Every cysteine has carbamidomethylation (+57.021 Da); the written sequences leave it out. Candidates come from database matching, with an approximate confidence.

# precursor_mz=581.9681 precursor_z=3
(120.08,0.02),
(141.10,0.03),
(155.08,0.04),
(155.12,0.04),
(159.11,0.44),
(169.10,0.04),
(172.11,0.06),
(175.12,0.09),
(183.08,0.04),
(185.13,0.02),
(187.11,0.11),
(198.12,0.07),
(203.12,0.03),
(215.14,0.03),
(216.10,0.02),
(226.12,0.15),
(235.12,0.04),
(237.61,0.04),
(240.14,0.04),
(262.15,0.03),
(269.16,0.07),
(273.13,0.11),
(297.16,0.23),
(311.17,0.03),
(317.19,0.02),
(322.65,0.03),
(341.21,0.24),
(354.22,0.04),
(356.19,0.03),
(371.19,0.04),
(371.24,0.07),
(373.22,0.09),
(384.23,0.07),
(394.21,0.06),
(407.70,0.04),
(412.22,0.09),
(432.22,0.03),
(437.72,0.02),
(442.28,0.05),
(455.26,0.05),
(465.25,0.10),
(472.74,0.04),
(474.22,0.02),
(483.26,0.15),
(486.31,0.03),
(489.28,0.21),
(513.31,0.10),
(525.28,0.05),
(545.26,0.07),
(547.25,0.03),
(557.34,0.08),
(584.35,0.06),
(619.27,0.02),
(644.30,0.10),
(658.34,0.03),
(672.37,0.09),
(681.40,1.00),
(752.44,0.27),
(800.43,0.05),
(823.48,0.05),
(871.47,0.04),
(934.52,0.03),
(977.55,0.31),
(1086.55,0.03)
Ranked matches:
#1 HGAHAAITNAQDALPTR [secure, 99%]
Modifications: none
Calculated monoisotopic mass: 1742.8812 Da
Share of listed intensity explained: 15%
Bond coverage: 10 of 16
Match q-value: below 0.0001
Fragment assignments:
(120.08,0.02) [unknown],
(141.10,0.03) [unknown],
(155.08,0.04) [unknown],
(155.12,0.04) [unknown],
(159.11,0.44) [unknown],
(169.10,0.04) [unknown],
(172.11,0.06) [unknown],
(175.12,0.09) [y1],
(183.08,0.04) [unknown],
(185.13,0.02) [unknown],
(187.11,0.11) [unknown],
(198.12,0.07) [unknown],
(203.12,0.03) [unknown],
(215.14,0.03) [unknown],
(216.10,0.02) [unknown],
(226.12,0.15) [unknown],
(235.12,0.04) [unknown],
(237.61,0.04) [b5 2+],
(240.14,0.04) [unknown],
(262.15,0.03) [unknown],
(269.16,0.07) [unknown],
(273.13,0.11) [b6 2+],
(297.16,0.23) [unknown],
(311.17,0.03) [unknown],
(317.19,0.02) [unknown],
(322.65,0.03) [unknown],
(341.21,0.24) [unknown],
(354.22,0.04) [unknown],
(356.19,0.03) [y3-NH3],
(371.19,0.04) [b8-H2O 2+],
(371.24,0.07) [unknown],
(373.22,0.09) [y3],
(384.23,0.07) [unknown],
(394.21,0.06) [unknown],
(407.70,0.04) [unknown],
(412.22,0.09) [unknown],
(432.22,0.03) [unknown],
(437.72,0.02) [unknown],
(442.28,0.05) [unknown],
(455.26,0.05) [unknown],
(465.25,0.10) [unknown],
(472.74,0.04) [b10 2+],
(474.22,0.02) [b5],
(483.26,0.15) [unknown],
(486.31,0.03) [y4],
(489.28,0.21) [unknown],
(513.31,0.10) [unknown],
(525.28,0.05) [unknown],
(545.26,0.07) [b6],
(547.25,0.03) [unknown],
(557.34,0.08) [y5],
(584.35,0.06) [unknown],
(619.27,0.02) [unknown],
(644.30,0.10) [unknown],
(658.34,0.03) [b7],
(672.37,0.09) [y6],
(681.40,1.00) [unknown],
(752.44,0.27) [unknown],
(800.43,0.05) [y7],
(823.48,0.05) [unknown],
(871.47,0.04) [y8],
(934.52,0.03) [unknown],
(977.55,0.31) [unknown],
(1086.55,0.03) [y10]

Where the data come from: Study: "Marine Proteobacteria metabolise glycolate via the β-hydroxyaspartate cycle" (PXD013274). The biological material was derived from Paracoccus denitrificans PD1222. Recorded for this sample: strain: PD1222; material: cells; time: mid-exponential phase; extract: SDS lysate, tryptic peptides (SP3). Proteolysis: trypsin. The mass spectrometer was Q Exactive.